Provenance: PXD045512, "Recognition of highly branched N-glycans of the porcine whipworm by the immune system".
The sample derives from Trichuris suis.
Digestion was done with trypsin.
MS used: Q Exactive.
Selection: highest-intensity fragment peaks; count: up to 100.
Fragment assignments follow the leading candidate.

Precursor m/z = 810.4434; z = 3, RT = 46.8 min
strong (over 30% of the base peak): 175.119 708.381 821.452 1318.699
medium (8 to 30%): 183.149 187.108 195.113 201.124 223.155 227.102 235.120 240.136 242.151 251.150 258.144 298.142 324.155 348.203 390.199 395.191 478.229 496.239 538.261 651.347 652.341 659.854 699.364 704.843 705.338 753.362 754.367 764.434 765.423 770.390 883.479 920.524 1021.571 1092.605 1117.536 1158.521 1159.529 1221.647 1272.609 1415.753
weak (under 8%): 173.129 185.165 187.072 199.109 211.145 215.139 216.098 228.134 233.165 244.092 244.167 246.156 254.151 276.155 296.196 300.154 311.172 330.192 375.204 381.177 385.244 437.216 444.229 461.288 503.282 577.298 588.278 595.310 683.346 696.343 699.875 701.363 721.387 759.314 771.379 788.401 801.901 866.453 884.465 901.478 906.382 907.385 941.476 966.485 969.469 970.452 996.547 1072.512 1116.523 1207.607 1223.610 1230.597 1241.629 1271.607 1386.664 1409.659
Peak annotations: 175.119: y1+ +R; 437.216: y3+ +FD; 538.261: y4+ +T; 651.347: y5+ +I; 764.434: y6+ +L; 821.452: y7+ +G; 920.524: y8+ +V; 1021.571: y9+ +T; 1092.605: y10+ +A; 1221.647: y11+ +E; 1318.699: y12+ +P; 659.854: y12++; 1415.753: y13+ +P; 708.381: y13++; 258.144: b3+ +GSL; 588.278: b6+ +QMA; 701.363: b7+ +L; 788.401: b8+ +S; 901.478: b9+ +L; 699.875: y13-NH3++; 240.136: b3-H2O+; 683.346: b7-H2O+; 770.390: b8-H2O+; 771.379: b8-NH3+; 883.479: b9-H2O+; 884.465: b9-NH3+; 996.547: b10-H2O+; 173.129: int(SL-CO); 183.149: int(LP-CO); 195.113: int(PP); 199.109: int(PE-CO); 201.124: int(SL); 211.145: int(LP); 215.139: int(IT); 227.102: int(PE); 242.151: int(LQ); 298.142: int(PEA); 324.155: int(PPE); 385.244: int(ALSL); 395.191: int(PPEA); 444.229: int(LQMA); 496.239: int(PPEAT); 595.310: int(PPEATV)
Shortlist:
  GSLQMALSLLPPEATVGLITFDR (99%)
Explained intensity: 60% | Cleavages seen: 17 of 22 | Neutral mass: 2428.308 Da | Order taken from the database: G1-L3, Q4-A6, F21-D22